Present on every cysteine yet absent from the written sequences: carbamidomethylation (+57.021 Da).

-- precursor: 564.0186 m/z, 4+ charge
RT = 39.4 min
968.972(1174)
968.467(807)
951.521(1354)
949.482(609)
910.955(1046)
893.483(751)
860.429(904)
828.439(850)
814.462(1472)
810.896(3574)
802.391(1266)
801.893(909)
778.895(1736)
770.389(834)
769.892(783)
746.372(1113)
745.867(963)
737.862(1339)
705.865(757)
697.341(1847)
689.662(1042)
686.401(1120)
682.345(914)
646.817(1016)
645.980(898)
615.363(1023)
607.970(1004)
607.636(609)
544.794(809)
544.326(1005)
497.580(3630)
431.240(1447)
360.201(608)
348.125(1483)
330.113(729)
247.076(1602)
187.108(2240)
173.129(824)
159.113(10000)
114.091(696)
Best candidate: SVMDTVEQM[+15.9949]QHHQAAIAANR
Probability correct: 0.99
Runners-up: none close
Modified residues: oxidation on M9
Mass error: +1.2 ppm
Explained intensity: 76%
From protein: Uncharacterized protein (TGME49_236950, A0A125YVX5)
Organism: Toxoplasma gondii
Measured neutral mass: 2252.045 Da
What each peak is:
* 159.113 = a2
* 187.108 = b2
* 247.076 = internal-MD
* 330.113 = internal-MDT-H2O
* 348.125 = internal-MDT
* 360.201 = y3
* 431.240 = y4
* 544.326 = y5
* 544.794 = y10 2+
* 607.636 = y16 3+
* 607.970 = y16 3+ isotope
* 615.363 = y6
* 645.980 = y17 3+
* 682.345 = y12 2+
* 686.401 = y7
* 689.662 = y18 3+
* 737.862 = y13-NH3 2+
* 746.372 = y13 2+
* 778.895 = y14-CH4SO 2+
* 801.893 = y14-H2O 2+
* 802.391 = y14-H2O 2+ isotope
* 810.896 = y14 2+
* 814.462 = y8
* 860.429 = y15 2+
* 910.955 = y16 2+
* 951.521 = y9
* 968.467 = y17 2+
* 968.972 = y17 2+ isotope

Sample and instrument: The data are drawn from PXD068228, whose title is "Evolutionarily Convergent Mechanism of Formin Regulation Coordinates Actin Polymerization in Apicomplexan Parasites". The sample analysed here came from Toxoplasma gondii ME49. Experimental condition: strain: ME49; extract: in-gel tryptic digest. Protease used: trypsin. Acquisition instrument: Orbitrap Eclipse.